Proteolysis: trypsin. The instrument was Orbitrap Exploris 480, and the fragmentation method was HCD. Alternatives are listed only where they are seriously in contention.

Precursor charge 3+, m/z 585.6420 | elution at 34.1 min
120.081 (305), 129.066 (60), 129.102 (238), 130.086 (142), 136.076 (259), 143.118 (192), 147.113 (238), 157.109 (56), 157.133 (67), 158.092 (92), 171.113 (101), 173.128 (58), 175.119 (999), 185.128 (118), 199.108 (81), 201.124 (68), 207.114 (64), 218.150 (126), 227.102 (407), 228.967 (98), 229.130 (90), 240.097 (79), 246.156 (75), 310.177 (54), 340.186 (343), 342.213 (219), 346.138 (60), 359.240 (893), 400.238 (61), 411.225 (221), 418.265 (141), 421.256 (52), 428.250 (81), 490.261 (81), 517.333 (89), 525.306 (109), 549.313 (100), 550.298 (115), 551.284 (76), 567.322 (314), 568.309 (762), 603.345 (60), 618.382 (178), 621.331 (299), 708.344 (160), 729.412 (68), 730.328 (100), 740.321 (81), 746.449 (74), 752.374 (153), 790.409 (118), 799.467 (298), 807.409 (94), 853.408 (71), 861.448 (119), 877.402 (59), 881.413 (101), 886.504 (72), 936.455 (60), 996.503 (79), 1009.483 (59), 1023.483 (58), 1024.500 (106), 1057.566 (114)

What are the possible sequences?
VAIHEAMEQQTVSIAK
Match confidence: confident, 99%

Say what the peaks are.
y1-H2O 129.102, y1-NH3 130.086, a2 143.118, y1 147.113, b2 171.113, y2-NH3 201.124, y2 218.150, y4 418.265, b4 421.256, y5 517.333, b5 550.298, y6 618.382, b6 621.331, y7-NH3 729.412, y7 746.449, b7 752.374, b8 881.413, b9 1009.483

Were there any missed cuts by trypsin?
The peptide contains none.

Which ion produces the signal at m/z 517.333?
The m/z 517.333 peak is y5, meaning the last 5 residues (VSIAK), charge 1+.